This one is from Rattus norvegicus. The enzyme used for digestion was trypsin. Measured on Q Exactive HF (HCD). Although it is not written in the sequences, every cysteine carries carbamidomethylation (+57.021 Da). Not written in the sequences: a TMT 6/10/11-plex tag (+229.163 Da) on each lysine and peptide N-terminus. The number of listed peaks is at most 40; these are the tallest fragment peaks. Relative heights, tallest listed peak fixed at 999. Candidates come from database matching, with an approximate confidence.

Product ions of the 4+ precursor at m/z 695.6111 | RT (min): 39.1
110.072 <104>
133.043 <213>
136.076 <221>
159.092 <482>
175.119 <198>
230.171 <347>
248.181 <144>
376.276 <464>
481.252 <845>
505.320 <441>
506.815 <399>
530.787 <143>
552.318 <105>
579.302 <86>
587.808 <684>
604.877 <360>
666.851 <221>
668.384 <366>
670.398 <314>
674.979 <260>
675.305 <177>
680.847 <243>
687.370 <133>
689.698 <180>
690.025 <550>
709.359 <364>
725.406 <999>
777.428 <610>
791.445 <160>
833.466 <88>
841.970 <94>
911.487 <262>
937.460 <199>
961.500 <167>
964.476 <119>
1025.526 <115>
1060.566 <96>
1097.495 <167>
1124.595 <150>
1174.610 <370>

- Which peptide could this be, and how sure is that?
  YVYKPVMNQTCCPQYTIR 99%

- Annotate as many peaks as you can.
  133.043 is imm(C(cam)) | 136.076 is imm(Y) | 175.119 is y1 | 230.171 is tag ion | 506.815 is b4^2 | 552.318 is y4 | 604.877 is b6^2 | 670.398 is b7^2 | 777.428 is y6 | 791.445 is b9^2 | 833.466 is b10-17^2 | 841.970 is b10^2 | 937.460 is y7 | 1097.495 is y8
Looks chimeric with: RPFSEDVNWGYEK/3 at m/z 695.70, with 376.276 is y1 | 505.320 is y2 | 668.384 is y3 | 725.406 is y4 | 911.487 is y5 | 961.500 is b6 | 1025.526 is y6 | 1060.566 is b7 | 1124.595 is y7 | 1174.610 is b8